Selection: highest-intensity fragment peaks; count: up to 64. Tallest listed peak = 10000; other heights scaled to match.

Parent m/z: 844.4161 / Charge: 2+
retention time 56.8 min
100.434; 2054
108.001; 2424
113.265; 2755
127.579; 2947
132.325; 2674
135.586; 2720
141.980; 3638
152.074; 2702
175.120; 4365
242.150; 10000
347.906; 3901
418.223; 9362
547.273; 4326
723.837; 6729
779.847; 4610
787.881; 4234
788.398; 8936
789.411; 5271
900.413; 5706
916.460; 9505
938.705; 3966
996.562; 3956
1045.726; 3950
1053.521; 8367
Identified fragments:
175.12 → y1 +R
418.22 → y3 +GW
547.27 → y4 +E
788.40 → y6 +QL
916.46 → y7 +Q
1053.52 → y8 +H
723.84 → y11(2+) +YTE
787.88 → y12(2+) +Q
242.15 → b2 +LQ
900.41 → b7
Candidate: LQYTEHQQLEGWR (confidence 0.99)
Modified residues: none
Mass error: +3.7 ppm
Bonds covered: 8 of 12

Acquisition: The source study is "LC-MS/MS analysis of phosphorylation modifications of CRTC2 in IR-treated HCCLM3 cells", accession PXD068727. The specimen is from Homo sapiens. Recorded for this sample: strain: HCCLM3; material: cells; treatment: ionizing irradiation; extract: CRTC2 pull-down, tryptic digest. Peptides were produced with trypsin as the protease. The instrument in this experiment was Orbitrap Eclipse; ions were fragmented by HCD.